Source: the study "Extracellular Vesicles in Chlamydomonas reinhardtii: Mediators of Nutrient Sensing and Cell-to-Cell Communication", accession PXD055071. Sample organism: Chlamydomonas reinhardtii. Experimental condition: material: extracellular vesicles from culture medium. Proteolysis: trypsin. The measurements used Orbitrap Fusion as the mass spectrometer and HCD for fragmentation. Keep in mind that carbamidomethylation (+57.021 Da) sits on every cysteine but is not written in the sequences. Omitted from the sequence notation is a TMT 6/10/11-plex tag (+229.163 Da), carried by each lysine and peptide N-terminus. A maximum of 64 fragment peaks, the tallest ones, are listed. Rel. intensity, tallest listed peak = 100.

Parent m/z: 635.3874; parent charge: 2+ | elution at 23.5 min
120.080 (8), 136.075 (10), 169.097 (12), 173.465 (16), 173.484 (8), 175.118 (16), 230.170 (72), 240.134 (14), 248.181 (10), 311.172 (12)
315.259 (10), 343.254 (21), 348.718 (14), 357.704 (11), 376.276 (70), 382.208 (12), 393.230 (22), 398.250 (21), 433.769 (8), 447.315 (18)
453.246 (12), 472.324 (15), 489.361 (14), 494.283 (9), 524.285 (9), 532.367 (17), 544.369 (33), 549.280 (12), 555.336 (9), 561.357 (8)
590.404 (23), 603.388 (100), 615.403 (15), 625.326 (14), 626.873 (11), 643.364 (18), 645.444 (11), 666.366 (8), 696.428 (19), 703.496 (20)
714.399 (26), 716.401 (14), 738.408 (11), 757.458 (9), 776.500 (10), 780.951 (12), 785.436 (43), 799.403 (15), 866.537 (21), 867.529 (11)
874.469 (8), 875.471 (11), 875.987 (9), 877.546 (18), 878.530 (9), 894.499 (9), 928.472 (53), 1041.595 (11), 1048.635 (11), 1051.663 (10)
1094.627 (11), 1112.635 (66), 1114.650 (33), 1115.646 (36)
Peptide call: YTMLGVK
Probability: 0.95
Precursor error: +2.7 ppm; Matched intensity: 23%; Backbone bonds with an ion: 5 of 6
Marked peaks: {"cleaved tag": 230.170, "y1": 376.276, "b1": 393.230, "y6": 877.546, "y3": 532.367, "b3": 625.326, "p-NH3++": 626.873, "b4": 738.408, "y4": 645.444, "imm. Y": 136.075, "y5": 776.500, "b6": 894.499, "b2": 494.283}